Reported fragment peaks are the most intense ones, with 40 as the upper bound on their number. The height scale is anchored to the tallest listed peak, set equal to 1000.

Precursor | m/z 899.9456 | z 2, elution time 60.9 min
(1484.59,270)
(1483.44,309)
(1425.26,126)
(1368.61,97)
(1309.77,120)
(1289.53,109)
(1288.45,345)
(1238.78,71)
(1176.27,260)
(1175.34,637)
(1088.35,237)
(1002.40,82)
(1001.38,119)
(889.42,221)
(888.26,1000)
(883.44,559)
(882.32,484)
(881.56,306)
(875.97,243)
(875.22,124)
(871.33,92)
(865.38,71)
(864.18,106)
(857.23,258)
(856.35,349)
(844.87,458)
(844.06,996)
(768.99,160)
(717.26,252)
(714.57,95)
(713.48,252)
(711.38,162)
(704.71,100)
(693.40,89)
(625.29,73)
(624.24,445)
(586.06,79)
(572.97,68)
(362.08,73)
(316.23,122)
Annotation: 316.23 = y2 +YK[Label:13C(6)], 888.26 = y7, 1001.38 = y8 +L, 1088.35 = y9 +S, 1175.34 = y10 +S, 1288.45 = y11 +L, 1425.26 = y12 +H, 713.48 = y12^2, 624.24 = b5, 711.38 = b6 +S, 1368.61 = b12, 1483.44 = b13 +D, 871.33 = y7-NH3, 768.99 = y13-H2O^2, 625.29 = b5+i, 889.42 = y7+i, 1002.40 = y8+i, 1176.27 = y10+i, 1289.53 = y11+i, 1484.59 = b13+i
Leading candidate: MLEHLSSLPTQMDYK[Label:13C(6)]
ID confidence: 99%
Error: +1.7 ppm
Intensity explained: 51%
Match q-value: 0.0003
From protein: Signal peptidase complex subunit 1 (Spcs1, Q9D958)

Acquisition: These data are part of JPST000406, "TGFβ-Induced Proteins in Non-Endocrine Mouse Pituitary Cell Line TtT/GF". Taxonomy: Mus musculus. TtT/GF cells SILAC-labelled (light Arg/Lys vs 13C6 Arg/Lys); vehicle (light) mixed with TGFβ or SB431542 (heavy) samples; proteins fractionated into about 24 fractions; LC-MS/MS on LTQ Orbitrap. Experimental condition: strain: TtT/GF; material: cultured cells; silac mix: vehicle (light) and TGFβ (heavy); fraction: fraction 8. Proteolysis was carried out with trypsin. Spectra from LTQ Orbitrap. Fragments were measured at unit resolution, so match them within 0.5 m/z.